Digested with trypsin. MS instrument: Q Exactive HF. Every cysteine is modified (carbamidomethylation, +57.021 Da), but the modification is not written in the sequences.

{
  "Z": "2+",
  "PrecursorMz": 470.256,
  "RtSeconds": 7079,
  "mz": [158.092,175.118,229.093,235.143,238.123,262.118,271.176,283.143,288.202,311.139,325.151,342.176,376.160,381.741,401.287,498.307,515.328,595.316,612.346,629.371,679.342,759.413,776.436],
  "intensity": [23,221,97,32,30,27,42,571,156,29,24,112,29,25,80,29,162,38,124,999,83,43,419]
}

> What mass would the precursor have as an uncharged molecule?
From (m/z − 1.00728) × 2 we get 938.497 Da.

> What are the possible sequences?
YFNNLIR (99%)

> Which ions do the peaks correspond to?
y1-NH3 158.09
y1 175.12
int NN 229.09
int FN 262.12
y2-NH3 271.18
a2 283.14
y2 288.20
b2 311.14
int NNL 342.18
int FNN 376.16
y3 401.29
y4-NH3 498.31
y4 515.33
y5-NH3 612.35
y5 629.37
y6-NH3 759.41
y6 776.44

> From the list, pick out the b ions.
b2.

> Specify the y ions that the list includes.
y1, y2, y3, y4, y5 and y6.

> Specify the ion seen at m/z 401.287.
It is y3 at m/z 401.287: the last 3 residues (LIR), charge 1+.